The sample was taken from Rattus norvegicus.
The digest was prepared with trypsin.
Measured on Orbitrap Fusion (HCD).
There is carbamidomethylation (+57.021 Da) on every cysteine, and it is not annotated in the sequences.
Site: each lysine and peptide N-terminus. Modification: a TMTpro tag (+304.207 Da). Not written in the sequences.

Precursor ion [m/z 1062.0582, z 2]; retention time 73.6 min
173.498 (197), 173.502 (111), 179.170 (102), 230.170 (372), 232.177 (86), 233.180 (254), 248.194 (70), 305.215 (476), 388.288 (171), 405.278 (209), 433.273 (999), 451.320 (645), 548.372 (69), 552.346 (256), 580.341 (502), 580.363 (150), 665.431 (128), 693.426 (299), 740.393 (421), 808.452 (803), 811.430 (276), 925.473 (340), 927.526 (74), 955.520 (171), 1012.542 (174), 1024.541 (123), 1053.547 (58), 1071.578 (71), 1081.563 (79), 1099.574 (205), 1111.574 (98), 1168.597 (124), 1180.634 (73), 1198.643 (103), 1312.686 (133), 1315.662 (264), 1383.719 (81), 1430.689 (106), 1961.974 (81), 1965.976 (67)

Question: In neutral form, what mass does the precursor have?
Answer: In daltons, 2122.102, from (m/z − 1.00728) × 2.

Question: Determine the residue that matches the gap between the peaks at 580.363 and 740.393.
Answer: It works out to 160.030, which fits cysteine (C) with carbamidomethylation (residue mass 160.031).

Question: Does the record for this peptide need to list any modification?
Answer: No, there is none to report.

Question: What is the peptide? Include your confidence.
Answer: QFLDFGSVNACEK
Estimated probability: 99%
Next best: -

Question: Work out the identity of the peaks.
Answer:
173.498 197 unknown
173.502 111 unknown
179.170 102 unknown
230.170 372 unknown
232.177 86 unknown
233.180 254 unknown
248.194 70 unknown
305.215 476 intact tag
388.288 171 unknown
405.278 209 a1
433.273 999 b1
451.320 645 y1
548.372 69 unknown
552.346 256 a2
580.341 502 b2
580.363 150 y2
665.431 128 a3
693.426 299 b3
740.393 421 y3
808.452 803 b4
811.430 276 y4
925.473 340 y5
927.526 74 a5
955.520 171 b5
1012.542 174 b6
1024.541 123 y6
1053.547 58 precursor-NH3++
1071.578 71 a7
1081.563 79 b7-H2O
1099.574 205 b7
1111.574 98 y7
1168.597 124 y8
1180.634 73 b8-H2O
1198.643 103 b8
1312.686 133 b9
1315.662 264 y9
1383.719 81 b10
1430.689 106 y10
1961.974 81 unknown
1965.976 67 unknown